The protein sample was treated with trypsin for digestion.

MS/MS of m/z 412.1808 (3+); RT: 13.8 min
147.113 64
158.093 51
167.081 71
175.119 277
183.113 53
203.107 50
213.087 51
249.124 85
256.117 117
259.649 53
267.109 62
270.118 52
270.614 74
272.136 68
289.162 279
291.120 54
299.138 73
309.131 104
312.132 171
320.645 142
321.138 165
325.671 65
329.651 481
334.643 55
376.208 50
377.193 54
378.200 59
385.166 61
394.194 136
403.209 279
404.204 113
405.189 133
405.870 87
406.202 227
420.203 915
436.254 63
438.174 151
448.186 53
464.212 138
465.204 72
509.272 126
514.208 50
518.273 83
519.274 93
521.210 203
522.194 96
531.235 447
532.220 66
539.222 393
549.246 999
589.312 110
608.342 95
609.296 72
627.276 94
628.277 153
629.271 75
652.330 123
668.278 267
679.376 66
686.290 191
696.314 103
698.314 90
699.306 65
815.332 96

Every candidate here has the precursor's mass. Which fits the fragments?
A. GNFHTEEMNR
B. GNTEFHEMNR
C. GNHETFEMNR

C - GNHETFEMNR. The matched b and y ions number 6 for A, 6 for B and 11 for C.

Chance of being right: 99%
Fragment annotation: y1+ 175.119, y2+ 289.162, y3+ 420.203, y4+ 549.246, y5+ 696.314, b3+ 309.131, b4+ 438.174, b5+ 539.222, b5++ 270.118, b6+ 686.290, b7+ 815.332, y1-NH3+ 158.093, y2-NH3+ 272.136, y4-H2O+ 531.235, y4-NH3+ 532.220, b3-H2O+ 291.120, b5-H2O+ 521.210, b5-NH3+ 522.194, b6-H2O+ 668.278, b6-H2O++ 334.643, int TF 249.124, int HE 267.109